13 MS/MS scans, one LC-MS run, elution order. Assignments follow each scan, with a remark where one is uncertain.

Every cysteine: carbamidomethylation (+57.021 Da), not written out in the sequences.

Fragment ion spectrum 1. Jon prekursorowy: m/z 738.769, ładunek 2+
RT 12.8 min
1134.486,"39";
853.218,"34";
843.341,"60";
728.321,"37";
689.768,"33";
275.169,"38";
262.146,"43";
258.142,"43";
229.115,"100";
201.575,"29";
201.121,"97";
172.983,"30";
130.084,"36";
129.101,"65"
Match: EVHCHCYGDYH
P(correct): 0.60
Precursor neutral mass: 1475.523 Da
What each peak is: 229.115 b2; 201.121 a2

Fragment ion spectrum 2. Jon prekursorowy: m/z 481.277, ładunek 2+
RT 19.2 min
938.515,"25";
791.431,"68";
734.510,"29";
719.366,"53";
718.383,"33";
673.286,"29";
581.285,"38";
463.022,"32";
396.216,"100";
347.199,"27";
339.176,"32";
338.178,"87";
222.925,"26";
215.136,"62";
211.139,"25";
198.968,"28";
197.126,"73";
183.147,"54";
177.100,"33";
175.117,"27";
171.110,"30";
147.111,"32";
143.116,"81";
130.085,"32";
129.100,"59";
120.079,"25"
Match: AVPLKDYR
P(correct): 0.85
Intensity explained: 37%; Precursor neutral mass: 960.539 Da
What each peak is: 175.117 y1; 338.178 y2; 791.431 y6; 396.216 y6++; 171.110 b2; 339.176 y5-NH3++; 143.116 a2

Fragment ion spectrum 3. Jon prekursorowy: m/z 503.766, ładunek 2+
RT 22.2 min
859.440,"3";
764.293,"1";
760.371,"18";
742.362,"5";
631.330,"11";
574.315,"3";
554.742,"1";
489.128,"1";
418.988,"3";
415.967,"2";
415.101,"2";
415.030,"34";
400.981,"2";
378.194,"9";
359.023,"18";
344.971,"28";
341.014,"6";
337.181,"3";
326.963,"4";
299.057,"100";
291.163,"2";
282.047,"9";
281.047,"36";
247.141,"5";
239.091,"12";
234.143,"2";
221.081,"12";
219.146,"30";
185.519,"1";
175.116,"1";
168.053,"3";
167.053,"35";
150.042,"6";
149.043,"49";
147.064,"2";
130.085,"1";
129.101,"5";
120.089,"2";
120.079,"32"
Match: FVEGPVSGSK
P(correct): 0.99
Intensity explained: 25%; Precursor neutral mass: 1005.517 Da
What each peak is: 234.143 y2; 291.163 y3; 378.194 y4; 574.315 y6; 631.330 y7; 760.371 y8; 859.440 y9; 247.141 b2; 129.101 y1-H2O; 130.085 y1-NH3; 742.362 y8-H2O; 219.146 a2; 120.079 imm. F

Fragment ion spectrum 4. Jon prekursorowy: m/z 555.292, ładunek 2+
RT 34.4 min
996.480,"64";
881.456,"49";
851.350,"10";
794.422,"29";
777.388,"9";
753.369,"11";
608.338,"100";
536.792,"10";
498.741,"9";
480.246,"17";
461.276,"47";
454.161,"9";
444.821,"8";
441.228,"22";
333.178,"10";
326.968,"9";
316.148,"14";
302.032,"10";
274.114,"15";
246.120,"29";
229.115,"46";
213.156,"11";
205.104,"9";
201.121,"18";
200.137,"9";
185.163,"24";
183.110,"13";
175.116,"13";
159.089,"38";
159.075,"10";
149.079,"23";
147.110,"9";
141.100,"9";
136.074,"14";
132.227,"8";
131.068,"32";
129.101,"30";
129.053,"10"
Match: IDSWFGTRK
P(correct): 0.99
Intensity explained: 60%; Precursor neutral mass: 1108.569 Da
What each peak is: 147.110 y1; 461.276 y4; 608.338 y5; 794.422 y6; 881.456 y7; 441.228 y7++; 996.480 y8; 498.741 y8++; 229.115 b2; 316.148 b3; 129.101 y1-H2O; 777.388 y6-NH3; 201.121 a2; 159.089 imm. W

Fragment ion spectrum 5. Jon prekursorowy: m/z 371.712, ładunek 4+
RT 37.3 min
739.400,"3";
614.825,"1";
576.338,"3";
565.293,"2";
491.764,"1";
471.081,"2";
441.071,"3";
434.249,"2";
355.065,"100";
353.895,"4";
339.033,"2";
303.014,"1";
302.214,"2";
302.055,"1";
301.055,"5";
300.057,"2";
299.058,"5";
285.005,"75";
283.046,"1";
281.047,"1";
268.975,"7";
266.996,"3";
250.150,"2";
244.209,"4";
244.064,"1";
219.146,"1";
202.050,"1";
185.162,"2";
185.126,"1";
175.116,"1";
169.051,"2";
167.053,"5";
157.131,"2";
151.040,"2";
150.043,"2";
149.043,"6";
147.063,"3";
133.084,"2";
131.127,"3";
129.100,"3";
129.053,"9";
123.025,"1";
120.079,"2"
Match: AALVFDKYSVSKR
P(correct): 0.90
Intensity explained: 5%; Precursor neutral mass: 1482.819 Da
What each peak is: 175.116 y1; 576.338 y5; 739.400 y6; 434.249 y7++; 491.764 y8++; 565.293 y9++; 614.825 y10++; 120.079 imm. F

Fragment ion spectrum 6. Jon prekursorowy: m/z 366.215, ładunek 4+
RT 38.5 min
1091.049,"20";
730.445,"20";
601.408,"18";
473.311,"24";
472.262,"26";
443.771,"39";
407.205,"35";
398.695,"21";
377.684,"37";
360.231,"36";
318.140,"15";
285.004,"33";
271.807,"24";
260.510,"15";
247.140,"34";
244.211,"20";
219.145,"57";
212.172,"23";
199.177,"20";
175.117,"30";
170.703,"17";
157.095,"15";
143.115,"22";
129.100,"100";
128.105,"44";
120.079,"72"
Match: FVESLGVEKIGKR
P(correct): 0.99
Intensity explained: 54%; Precursor neutral mass: 1460.831 Da
What each peak is: 175.117 y1; 360.231 y3; 473.311 y4; 601.408 y5; 730.445 y6; 443.771 y8++; 247.140 b2; 219.145 a2; 129.100 internal GV-CO; 157.095 internal GV; 120.079 imm. F

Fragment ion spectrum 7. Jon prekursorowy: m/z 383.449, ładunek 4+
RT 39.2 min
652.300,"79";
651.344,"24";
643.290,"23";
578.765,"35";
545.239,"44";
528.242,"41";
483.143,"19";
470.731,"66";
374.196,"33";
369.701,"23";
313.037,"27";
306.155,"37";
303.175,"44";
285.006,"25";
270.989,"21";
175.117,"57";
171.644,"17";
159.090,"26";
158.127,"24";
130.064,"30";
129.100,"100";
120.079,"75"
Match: VKFTDSDRYIMR
P(correct): 0.98
Intensity explained: 50%; Precursor neutral mass: 1529.767 Da
What each peak is: 175.117 y1; 306.155 y2; 369.701 y5++; 470.731 y7++; 528.242 y8++; 578.765 y9++; 652.300 y10++; 643.290 y10-H2O++; 120.079 imm. F

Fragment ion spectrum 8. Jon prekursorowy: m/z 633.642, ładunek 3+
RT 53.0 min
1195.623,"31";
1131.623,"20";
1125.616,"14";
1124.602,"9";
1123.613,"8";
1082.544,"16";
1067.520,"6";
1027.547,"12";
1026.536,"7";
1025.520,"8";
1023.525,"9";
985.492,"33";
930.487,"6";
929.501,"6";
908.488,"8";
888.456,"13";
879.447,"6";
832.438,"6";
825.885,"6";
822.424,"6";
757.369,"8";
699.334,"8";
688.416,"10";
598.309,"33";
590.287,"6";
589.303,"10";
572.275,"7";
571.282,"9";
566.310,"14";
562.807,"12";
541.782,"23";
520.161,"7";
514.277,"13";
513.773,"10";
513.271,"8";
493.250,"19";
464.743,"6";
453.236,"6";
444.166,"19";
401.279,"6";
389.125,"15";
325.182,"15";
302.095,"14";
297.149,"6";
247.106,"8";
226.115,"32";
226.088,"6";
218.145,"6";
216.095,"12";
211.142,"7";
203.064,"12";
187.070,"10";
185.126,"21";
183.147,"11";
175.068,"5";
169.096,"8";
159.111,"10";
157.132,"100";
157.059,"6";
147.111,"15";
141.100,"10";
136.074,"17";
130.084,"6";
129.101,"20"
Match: AISDEGMPIYQRPFM[Oxidation]K
P(correct): 0.90
Intensity explained: 42%; Precursor neutral mass: 1897.904 Da
What each peak is: 147.111 y1; 822.424 y6; 985.492 y7; 493.250 y7++; 1195.623 y9; 598.309 y9++; 185.126 b2; 129.101 y1-H2O; 130.084 y1-NH3; 1131.623 y9-CH4SO; 157.132 a2; 302.095 internal DEG; 389.125 internal SDEG; 136.074 imm. Y

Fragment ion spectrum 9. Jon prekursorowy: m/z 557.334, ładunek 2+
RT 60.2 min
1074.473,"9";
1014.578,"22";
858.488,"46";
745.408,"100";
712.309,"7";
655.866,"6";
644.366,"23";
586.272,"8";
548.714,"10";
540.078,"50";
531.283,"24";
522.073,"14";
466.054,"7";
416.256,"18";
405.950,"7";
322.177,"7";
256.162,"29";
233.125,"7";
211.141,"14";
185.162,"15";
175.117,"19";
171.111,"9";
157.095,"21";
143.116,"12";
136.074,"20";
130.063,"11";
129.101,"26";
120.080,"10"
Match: VGVITIDQLR
P(correct): 0.99
Intensity explained: 59%; Precursor neutral mass: 1112.653 Da
What each peak is: 175.117 y1; 416.256 y3; 531.283 y4; 644.366 y5; 745.408 y6; 858.488 y7; 1014.578 y9; 157.095 b2; 256.162 b3; 129.101 a2

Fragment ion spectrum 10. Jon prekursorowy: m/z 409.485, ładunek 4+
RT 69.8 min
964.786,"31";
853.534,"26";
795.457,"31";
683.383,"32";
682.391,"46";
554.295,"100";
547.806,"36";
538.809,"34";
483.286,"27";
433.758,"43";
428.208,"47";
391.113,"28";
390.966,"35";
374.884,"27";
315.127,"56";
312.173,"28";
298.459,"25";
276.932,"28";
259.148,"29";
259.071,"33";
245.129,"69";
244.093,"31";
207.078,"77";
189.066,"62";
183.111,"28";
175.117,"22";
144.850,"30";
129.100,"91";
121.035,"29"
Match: IGADAIEVALKLEHR
P(correct): 0.90
Intensity explained: 34%; Precursor neutral mass: 1633.911 Da
What each peak is: 175.117 y1; 312.173 y2; 554.295 y4; 682.391 y5; 433.758 y7++; 483.286 y8++; 428.208 b5; 538.809 y9-H2O++; 315.127 internal GADA

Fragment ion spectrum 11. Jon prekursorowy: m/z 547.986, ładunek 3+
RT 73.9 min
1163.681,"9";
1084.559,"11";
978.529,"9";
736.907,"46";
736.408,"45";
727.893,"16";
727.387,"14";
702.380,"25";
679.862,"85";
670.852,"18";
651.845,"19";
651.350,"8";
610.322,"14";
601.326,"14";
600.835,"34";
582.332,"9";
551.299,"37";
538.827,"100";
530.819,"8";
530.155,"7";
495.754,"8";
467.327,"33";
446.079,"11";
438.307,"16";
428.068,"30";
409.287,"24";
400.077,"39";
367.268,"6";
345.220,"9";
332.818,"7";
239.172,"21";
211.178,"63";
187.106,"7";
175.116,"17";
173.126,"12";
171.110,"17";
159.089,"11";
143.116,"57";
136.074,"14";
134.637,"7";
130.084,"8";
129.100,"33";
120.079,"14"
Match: GLLGTVGTIAREEGLR
P(correct): 0.90
Intensity explained: 42%; Precursor neutral mass: 1640.936 Da
What each peak is: 175.116 y1; 345.220 y3; 551.299 y10++; 600.835 y11++; 651.350 y12++; 679.862 y13++; 736.408 y14++; 171.110 b2; 1084.559 y10-NH3; 670.852 y13-H2O++; 727.387 y14-H2O++; 727.893 y14-NH3++; 143.116 a2; 736.907 y14++ iso1

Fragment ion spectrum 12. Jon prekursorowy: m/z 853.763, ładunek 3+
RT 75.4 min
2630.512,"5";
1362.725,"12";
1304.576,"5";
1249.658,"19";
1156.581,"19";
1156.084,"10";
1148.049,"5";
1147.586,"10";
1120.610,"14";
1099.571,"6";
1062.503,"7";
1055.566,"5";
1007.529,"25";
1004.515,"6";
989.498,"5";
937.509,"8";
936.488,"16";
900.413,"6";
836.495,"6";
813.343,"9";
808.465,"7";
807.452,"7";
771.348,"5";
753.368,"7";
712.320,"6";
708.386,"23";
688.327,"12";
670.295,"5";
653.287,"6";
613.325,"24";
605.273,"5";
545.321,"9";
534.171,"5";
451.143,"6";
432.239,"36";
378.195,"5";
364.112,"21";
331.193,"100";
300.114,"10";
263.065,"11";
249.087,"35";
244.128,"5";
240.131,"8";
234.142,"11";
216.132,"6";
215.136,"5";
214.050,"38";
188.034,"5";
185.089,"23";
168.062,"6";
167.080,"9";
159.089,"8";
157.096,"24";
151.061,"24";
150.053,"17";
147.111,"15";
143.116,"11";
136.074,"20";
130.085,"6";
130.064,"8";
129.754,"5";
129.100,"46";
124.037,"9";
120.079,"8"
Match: TM[Oxidation]DSTSLTSEKLELAEVYLTPSK
P(correct): 0.99
Intensity explained: 62%; Precursor neutral mass: 2558.267 Da
What each peak is: 147.111 y1; 234.142 y2; 331.193 y3; 432.239 y4; 545.321 y5; 708.386 y6; 807.452 y7; 936.488 y8; 1007.529 y9; 1120.610 y10; 1249.658 y11; 1362.725 y12; 1156.084 y21++; 249.087 b2; 364.112 b3; 451.143 b4; 129.100 y1-H2O; 130.085 y1-NH3; 216.132 y2-H2O; 157.096 y3-H2O++; 185.089 b2-CH4SO; 300.114 b3-CH4SO; 215.136 internal LT; 263.065 internal M[Oxidation]D; 378.195 internal YLT; 136.074 imm. Y; 1156.581 y21++ iso1

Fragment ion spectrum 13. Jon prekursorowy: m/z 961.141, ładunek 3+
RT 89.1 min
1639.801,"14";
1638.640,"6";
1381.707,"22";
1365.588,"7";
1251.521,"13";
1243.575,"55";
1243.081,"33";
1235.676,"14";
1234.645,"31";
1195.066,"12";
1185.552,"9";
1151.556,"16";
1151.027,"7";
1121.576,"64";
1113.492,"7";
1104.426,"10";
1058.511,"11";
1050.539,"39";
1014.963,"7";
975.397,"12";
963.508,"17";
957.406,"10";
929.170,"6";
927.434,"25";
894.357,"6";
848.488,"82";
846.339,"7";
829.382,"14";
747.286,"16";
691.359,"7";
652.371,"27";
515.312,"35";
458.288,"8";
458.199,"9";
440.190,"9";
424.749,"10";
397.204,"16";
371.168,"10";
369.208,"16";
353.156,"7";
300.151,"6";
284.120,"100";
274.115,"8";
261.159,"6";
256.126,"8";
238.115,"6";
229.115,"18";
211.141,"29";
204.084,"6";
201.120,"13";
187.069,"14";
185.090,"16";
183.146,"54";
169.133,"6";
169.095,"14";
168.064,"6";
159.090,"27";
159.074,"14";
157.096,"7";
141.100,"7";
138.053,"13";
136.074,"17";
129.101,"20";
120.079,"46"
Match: DAPLPSWSSSDVEEFIASDPVHGPTLK
P(correct): 0.90
Intensity explained: 77%; Precursor neutral mass: 2880.401 Da
What each peak is: 458.288 y4; 515.312 y5; 652.371 y6; 848.488 y8; 424.749 y8++; 963.508 y9; 1050.539 y10; 1121.576 y11; 1234.645 y12; 1381.707 y13; 691.359 y13++; 1639.801 y15; 1151.027 y21++; 1243.081 y23++; 187.069 b2; 284.120 b3; 397.204 b4; 129.101 y1-H2O; 1185.552 y22-H2O++; 159.074 a2; 256.126 a3; 369.208 a4; 141.100 internal AP-CO; 157.096 internal PS-CO; 169.095 internal AP; 183.146 internal PL-CO; 185.090 internal PS; 201.120 internal VE-CO; 211.141 internal PL; 229.115 internal VE; 274.115 internal SW; 353.156 internal PSW-H2O; 371.168 internal PSW; 458.199 internal PSWS; 120.079 imm. F; 159.090 imm. W; 1243.575 y23++ iso1

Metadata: The analysed material came from Arabidopsis thaliana. For digestion, trypsin was used. Mass spectrometer Orbitrap Exploris 480, fragmentation HCD.